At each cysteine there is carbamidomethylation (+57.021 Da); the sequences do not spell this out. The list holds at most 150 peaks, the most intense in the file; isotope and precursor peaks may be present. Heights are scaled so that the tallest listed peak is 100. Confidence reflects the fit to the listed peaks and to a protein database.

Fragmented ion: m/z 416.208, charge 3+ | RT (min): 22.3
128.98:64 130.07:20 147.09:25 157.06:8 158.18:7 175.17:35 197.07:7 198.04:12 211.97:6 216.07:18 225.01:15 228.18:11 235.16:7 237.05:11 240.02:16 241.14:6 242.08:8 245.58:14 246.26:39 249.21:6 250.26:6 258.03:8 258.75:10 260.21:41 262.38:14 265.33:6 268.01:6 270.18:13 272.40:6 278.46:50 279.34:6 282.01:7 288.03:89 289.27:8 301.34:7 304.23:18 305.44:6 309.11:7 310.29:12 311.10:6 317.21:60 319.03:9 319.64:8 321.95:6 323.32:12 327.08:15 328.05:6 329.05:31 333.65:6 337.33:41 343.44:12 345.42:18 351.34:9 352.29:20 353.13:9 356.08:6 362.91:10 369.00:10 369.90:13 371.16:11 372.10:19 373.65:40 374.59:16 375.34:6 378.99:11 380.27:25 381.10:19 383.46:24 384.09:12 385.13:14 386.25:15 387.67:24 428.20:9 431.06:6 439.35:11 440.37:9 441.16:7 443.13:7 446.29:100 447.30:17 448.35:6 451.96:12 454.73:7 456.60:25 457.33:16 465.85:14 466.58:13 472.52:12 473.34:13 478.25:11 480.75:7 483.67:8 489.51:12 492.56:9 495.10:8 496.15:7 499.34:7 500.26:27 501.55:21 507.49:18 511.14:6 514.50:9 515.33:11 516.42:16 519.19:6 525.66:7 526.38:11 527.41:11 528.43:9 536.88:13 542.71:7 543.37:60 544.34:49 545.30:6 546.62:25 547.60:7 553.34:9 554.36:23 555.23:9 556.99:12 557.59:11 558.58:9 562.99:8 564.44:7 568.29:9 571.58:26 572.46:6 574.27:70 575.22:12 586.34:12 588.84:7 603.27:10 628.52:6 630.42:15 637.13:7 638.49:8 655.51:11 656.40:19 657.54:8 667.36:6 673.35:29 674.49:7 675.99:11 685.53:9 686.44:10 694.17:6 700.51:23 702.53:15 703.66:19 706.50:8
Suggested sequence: SKEQAEQEAAR
Conf.: 0.99
Modifications: none
Molecular formula: C49H83N17O21
Bond coverage: 9 of 10
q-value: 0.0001
Taxon: Bos taurus
Precursor neutral mass: 1245.602 Da
Peak labels: 175.17 y1; 246.26 y2; 288.03 y5(2+); 317.21 y3; 337.33 b6(2+); 352.29 y6(2+); 446.29 y4; 447.30 y4 13C; 451.96 y8(2+); 465.85 b8(2+); 473.34 b4; 516.42 y9(2+); 536.88 b10(2+); 574.27 y5; 575.22 y5 13C; 673.35 b6; 674.49 b6 13C

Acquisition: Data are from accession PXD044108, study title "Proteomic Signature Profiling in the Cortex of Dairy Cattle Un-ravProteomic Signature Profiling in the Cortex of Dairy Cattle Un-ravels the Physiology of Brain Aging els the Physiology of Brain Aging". The material is from Bos taurus. Sample details: material: brain cortex; health: healthy; treatment: adult (7-12 years). Enzymatic digestion was performed using trypsin. Fragment spectra were generated by CID and measured on LTQ Orbitrap. Low-resolution MS/MS; allow 0.5 m/z on fragment masses.